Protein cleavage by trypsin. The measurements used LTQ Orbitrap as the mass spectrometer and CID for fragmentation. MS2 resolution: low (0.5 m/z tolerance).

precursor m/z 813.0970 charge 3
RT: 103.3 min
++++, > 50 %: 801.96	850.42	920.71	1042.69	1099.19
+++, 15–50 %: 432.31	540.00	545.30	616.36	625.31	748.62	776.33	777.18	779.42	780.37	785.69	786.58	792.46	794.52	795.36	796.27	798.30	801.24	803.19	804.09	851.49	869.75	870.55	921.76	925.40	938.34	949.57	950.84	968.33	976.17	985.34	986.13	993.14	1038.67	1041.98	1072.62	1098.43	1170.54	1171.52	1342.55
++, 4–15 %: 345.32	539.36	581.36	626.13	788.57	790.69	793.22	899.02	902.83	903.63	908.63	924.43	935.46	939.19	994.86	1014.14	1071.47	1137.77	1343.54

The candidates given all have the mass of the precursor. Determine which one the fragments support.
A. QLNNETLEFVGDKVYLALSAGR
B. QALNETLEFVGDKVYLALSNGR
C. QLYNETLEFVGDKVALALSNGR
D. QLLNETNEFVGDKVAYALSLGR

D fits best.

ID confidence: 99%
Peak labels: 345.32 y3; 432.31 y4; 539.36 y10++; 545.30 y5; 616.36 y6; 625.31 y12++; 748.62 y14++; 779.42 y7; 780.37 y7 iso1; 794.52 b14++; 804.09 y15-H2O++; 850.42 y8; 851.49 y8 iso1; 920.71 y17++; 924.43 b8-H2O; 925.40 b8-NH3; 949.57 y9; 976.17 y18-H2O++; 985.34 y18++; 1041.98 y19++; 1071.47 b9-H2O; 1098.43 y20++; 1170.54 b10-H2O